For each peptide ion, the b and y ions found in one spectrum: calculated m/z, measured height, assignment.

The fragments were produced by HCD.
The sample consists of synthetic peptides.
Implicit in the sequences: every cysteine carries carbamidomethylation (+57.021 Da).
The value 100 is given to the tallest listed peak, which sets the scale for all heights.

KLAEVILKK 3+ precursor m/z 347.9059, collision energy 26
147.113 21 "y(1)"; 194.650 9 "y(3)^2"; 221.637 2 "b(4)^2"
242.186 34 "b(2)"; 251.192 16 "y(4)^2"; 275.208 43 "y(2)"
300.726 8 "y(5)^2"; 313.223 9 "b(3)"; 365.247 2 "y(6)^2"
388.292 100 "y(3)"; 400.766 18 "y(7)^2"; 442.266 40 "b(4)"
448.302 2 "b(8)^2"; 457.308 23 "y(8)^2"; 501.376 62 "y(4)"
541.334 57 "b(5)"; 600.444 21 "y(5)"; 654.419 7 "b(6)"
729.487 19 "y(6)"; 800.524 15 "y(7)"

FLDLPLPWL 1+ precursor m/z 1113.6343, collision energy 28
261.160 5 "b(2)"; 318.181 7 "y(2)"; 376.187 36 "b(3)"
415.234 100 "y(3)"; 489.271 15 "b(4)"; 528.318 6 "y(4)"
586.324 41 "b(5)"; 625.371 30 "y(5)"; 699.408 18 "b(6)"
738.455 4 "y(6)"; 982.540 5 "b(8)"

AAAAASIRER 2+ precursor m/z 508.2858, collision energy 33
143.081 95 "b(2)"; 175.119 83 "y(1)"; 214.119 100 "b(3)"
285.156 46 "b(4)"; 304.162 14 "y(2)"; 356.193 15 "b(5)"
401.730 22 "y(7)^2"; 437.249 76 "y(8)^2"; 443.225 16 "b(6)"
472.767 63 "y(9)^2"; 556.309 21 "b(7)"; 660.379 26 "y(5)"
731.416 32 "y(6)"; 802.453 32 "y(7)"; 841.453 50 "b(9)"
873.490 20 "y(8)"